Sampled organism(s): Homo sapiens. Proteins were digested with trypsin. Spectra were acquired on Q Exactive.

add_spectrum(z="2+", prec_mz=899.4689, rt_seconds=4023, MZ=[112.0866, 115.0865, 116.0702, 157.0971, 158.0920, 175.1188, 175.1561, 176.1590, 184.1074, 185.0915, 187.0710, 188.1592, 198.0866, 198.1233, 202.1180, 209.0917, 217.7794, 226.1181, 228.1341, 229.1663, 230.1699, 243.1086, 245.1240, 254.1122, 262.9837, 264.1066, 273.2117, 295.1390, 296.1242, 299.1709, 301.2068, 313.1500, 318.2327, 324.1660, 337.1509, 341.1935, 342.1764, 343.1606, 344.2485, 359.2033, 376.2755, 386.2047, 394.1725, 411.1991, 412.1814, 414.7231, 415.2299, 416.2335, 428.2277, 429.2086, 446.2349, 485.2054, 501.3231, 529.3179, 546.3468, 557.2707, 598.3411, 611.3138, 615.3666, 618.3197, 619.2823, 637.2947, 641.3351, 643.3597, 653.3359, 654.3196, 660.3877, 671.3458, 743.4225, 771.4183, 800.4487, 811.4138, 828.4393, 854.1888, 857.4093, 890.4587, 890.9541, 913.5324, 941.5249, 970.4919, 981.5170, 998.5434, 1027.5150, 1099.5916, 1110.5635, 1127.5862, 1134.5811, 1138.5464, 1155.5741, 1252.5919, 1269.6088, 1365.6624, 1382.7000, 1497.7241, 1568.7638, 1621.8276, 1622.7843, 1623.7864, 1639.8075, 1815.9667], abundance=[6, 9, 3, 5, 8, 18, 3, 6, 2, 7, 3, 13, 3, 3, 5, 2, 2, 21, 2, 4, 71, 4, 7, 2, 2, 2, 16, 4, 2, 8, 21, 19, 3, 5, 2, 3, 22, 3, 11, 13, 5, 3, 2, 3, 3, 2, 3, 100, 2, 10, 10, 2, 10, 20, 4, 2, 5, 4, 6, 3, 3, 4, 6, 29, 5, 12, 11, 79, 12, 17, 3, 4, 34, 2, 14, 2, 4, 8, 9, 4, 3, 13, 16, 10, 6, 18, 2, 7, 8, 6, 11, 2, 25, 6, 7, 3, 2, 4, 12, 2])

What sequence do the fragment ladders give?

The precursor at m/z 899.4689, charge 2+, has a neutral mass of 1796.923 Da.

y ions, from the C-terminus, starting at water plus a proton (19.018):
y1 175.1188: +156.1010 = R
y3 359.2033: +184.0845 = a gap, perhaps P + S
y4 446.2349: +87.0316 = S
y6 671.3458: +225.1109 = a gap, perhaps P + Q
y ion 857.4093: +186.0635 = a gap, perhaps W, or A + D, or E + G
y ion 970.4919: +113.0826 = L/I
y ion 1027.5150: +57.0231 = G
y ion 1155.5741: +128.0591 = Q
y ion 1269.6088: +114.0347 = N
y ion 1382.7000: +113.0912 = L/I
y ion 1497.7241: +115.0241 = D
What is left from the last y ion to MH+: 300.21 = A with the terminal +229.16

From the N-terminus, the b series, with one proton (1.007) as its origin:
b1 301.2068: +300.1995 = A with the terminal +229.16
b2 416.2335: +115.0267 = D
b3 529.3179: +113.0844 = L/I
b4 643.3597: +114.0418 = N
b5 771.4183: +128.0586 = Q
b6 828.4393: +57.0210 = G
b7 941.5249: +113.0856 = L/I
b8 998.5434: +57.0185 = G
b9 1127.5862: +129.0428 = E

These steps get as far as (+229.16)-ADLNQGLGE{225.1109}S{184.0845}R, leaving the gaps open. Any L could be I.

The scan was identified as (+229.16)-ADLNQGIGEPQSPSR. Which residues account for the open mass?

PQ accounts for the 225.1109 gap (calc. 225.111).
PS accounts for the 184.0845 gap (calc. 184.085).
Whole peptide: calculated 1796.922 Da, measured 1796.923.

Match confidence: 99%
Interpreted peaks: 175.1188 -> y1+; 359.2033 -> y3+; 446.2349 -> y4+; 671.3458 -> y6+; 857.4093 -> y8+; 429.2086 -> y8++; 970.4919 -> y9+; 1027.5150 -> y10+; 1155.5741 -> y11+; 1269.6088 -> y12+; 1382.7000 -> y13+; 1497.7241 -> y14+; 301.2068 -> b1+; 416.2335 -> b2+; 529.3179 -> b3+; 643.3597 -> b4+; 771.4183 -> b5+; 828.4393 -> b6+; 941.5249 -> b7+; 998.5434 -> b8+; 1127.5862 -> b9+; 158.0920 -> y1-NH3+; 245.1240 -> y2-NH3+; 341.1935 -> y3-H2O+; 342.1764 -> y3-NH3+; 428.2277 -> y4-H2O+; 557.2707 -> y5-NH3+; 653.3359 -> y6-H2O+; 654.3196 -> y6-NH3+; 1138.5464 -> y11-NH3+; 1252.5919 -> y12-NH3+; 1365.6624 -> y13-NH3+; 811.4138 -> b6-NH3+; 981.5170 -> b8-NH3+; 1110.5635 -> b9-NH3+; 273.2117 -> a1+; 501.3231 -> a3+; 615.3666 -> a4+; 743.4225 -> a5+; 800.4487 -> a6+; 913.5324 -> a7+; 1099.5916 -> a9+; 890.4587 -> prec-H2O++; 890.9541 -> prec-NH3++; 157.0971 -> int(SP-CO); 185.0915 -> int(SP); 187.0710 -> int(GE); 198.1233 -> int(PQ-CO); 226.1181 -> int(PQ); 228.1341 -> int(LN); 243.1086 -> int(NQ); 295.1390 -> int(PQS-H2O); 299.1709 -> int(QGI); 313.1500 -> int(PQS); 343.1606 -> int(DLN); 412.1814 -> int(GEPQ); 112.0866 -> imm. R-NH3; 230.1699 -> cleaved tag